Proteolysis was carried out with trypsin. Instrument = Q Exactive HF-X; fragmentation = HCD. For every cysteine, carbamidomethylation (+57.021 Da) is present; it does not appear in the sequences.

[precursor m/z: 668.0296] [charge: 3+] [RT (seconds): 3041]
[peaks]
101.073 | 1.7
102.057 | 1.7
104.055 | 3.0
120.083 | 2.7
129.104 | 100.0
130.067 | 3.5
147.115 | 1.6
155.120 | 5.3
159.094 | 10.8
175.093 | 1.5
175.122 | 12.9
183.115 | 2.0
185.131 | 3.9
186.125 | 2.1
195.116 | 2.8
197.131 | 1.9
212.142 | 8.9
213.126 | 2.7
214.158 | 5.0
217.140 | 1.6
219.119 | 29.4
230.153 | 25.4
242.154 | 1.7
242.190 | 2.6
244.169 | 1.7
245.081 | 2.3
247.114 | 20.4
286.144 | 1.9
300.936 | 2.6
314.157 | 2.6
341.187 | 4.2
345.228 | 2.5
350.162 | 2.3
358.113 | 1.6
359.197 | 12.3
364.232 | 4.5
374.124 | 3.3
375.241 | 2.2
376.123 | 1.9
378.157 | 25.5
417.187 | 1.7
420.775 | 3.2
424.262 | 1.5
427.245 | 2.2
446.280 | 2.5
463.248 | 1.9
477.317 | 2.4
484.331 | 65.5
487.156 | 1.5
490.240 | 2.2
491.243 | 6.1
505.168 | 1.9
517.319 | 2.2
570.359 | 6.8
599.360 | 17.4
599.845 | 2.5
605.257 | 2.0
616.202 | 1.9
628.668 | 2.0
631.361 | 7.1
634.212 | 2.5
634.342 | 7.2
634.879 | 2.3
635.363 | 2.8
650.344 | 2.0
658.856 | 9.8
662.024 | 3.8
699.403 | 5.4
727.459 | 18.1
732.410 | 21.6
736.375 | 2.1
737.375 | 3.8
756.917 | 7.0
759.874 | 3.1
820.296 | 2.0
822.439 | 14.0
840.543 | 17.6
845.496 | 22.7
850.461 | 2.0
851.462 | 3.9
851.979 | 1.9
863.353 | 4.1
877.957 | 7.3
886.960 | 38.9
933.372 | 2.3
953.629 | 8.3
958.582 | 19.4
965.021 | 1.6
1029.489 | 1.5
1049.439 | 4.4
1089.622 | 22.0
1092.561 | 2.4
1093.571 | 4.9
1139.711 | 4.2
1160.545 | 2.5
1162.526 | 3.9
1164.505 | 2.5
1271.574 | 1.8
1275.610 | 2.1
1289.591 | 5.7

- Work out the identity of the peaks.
  y1 +R	175.122
y4 +PIV	484.331
y5 +D	599.360
y6 +K	727.459
y6++	364.232
y7 +L	840.543
y7++	420.775
y8 +L	953.629
y8++	477.317
y9 +W	1139.711
y9++	570.359
y10++ +E	634.879
y11++ +E	699.403
y12++ +D	756.917
y13++ +M	822.439
y14++ +E	886.960
y15+++ +K	634.342
b2 +TK	230.153
b3 +E	359.197
b4 +M	490.240
b7 +DEE	863.353
b8 +W	1049.439
b9 +L	1162.526
b10 +L	1275.610
b12++ +KD	759.874
y14-H2O++	877.957
b2-H2O	212.142
b2-NH3	213.126
b3-H2O	341.187
parent-H2O+++	662.024
int(LK)	242.190
int(DE)	245.081
int(EMD-H2O)	358.113
int(DEE)	374.124
int(EMD)	376.123
int(EMDE)	505.168
imm(E)	102.057
imm(M)	104.055
imm(W)	159.094

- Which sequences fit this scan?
  * TKEMDEEWLLKDPIVR: 90%